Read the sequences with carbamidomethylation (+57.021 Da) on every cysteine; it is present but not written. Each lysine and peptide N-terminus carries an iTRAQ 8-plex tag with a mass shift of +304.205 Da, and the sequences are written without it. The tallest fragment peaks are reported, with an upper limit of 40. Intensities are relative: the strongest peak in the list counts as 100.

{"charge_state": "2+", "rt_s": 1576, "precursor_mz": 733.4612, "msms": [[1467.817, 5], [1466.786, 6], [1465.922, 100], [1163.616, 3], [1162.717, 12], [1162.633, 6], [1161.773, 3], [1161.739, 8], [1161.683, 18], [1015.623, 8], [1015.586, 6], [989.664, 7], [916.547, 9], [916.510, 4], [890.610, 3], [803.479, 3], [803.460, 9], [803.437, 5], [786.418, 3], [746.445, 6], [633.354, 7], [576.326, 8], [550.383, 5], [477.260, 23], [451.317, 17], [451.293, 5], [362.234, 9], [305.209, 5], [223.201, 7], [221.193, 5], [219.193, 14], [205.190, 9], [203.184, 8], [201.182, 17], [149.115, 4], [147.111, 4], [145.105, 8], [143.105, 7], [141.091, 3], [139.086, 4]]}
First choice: GDVGLGLVK - 99%
Mods: only the fixed ones
Theoretical neutral mass: 1464.9125 Da
Matched intensity: 54%
Bond coverage: 8 of 8
Protein match: Staphylococcal nuclease domain-containing protein (SND1, A0ABI7WSD9)
Position in protein: 849-857
Assignments: y1 at 451.317, y2 at 550.383, y6 at 890.610, y7 at 989.664, b1 at 362.234, b2 at 477.260, b3 at 576.326, b4 at 633.354, b5 at 746.445, b6 at 803.460, b7 at 916.547, b8 at 1015.623, precursor at 1465.922

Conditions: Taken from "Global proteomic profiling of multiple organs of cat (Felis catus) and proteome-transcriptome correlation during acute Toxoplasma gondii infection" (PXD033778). Source organism: Felis catus. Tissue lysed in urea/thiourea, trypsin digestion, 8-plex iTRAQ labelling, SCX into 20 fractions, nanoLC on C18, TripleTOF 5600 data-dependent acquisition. Conditions of this sample: time: 7 days post-infection. Proteins were cut into peptides with trypsin. The spectra were recorded on TripleTOF 5600.